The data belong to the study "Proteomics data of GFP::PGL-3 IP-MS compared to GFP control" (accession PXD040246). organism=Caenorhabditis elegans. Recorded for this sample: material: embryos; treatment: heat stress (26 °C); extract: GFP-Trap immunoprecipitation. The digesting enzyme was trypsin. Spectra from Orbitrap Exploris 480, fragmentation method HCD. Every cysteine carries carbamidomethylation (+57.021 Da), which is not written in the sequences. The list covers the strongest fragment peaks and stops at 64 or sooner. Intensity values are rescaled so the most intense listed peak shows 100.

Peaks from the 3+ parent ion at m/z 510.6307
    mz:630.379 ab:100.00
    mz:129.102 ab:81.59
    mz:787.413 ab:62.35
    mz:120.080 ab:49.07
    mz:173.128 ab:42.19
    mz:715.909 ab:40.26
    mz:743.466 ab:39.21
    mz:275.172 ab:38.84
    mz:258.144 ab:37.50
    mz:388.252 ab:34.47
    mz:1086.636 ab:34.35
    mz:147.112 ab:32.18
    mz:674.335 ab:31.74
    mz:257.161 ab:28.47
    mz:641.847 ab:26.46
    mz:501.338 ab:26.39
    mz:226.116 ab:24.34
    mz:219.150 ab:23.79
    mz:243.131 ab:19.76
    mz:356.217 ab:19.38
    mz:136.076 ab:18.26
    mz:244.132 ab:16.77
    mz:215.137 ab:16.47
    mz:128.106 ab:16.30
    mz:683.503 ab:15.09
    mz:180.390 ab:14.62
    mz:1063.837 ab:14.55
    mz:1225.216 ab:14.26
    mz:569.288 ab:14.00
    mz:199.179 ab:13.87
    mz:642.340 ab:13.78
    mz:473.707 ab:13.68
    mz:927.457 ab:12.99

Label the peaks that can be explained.
147.112 (y_1) | 275.172 (y_2) | 388.252 (y_3) | 501.338 (y_4) | 630.379 (y_5) | 743.466 (y_6) | 1086.636 (y_9) | 715.909 (y_12++) | 674.335 (b_6) | 787.413 (b_7) | 129.102 (y_1-H2O) | 257.161 (y_2-H2O) | 258.144 (y_2-NH3) | 173.128 (a_2) | 215.137 (int EL-CO) | 243.131 (int EL) | 356.217 (int ELI)

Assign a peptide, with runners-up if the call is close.
1. VTDKTELIELLQK, 99%

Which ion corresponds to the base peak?
m/z 630.379 is identified as y_5, representing the last 5 residues (ELLQK), charge 1+.

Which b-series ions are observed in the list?
b6 and b7.

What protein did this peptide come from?
Chromo domain-containing protein cec-3 (cec-3, P45968), residues 78 to 90.

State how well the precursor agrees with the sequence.
The expected m/z is 510.6310, making the error -0.6 ppm.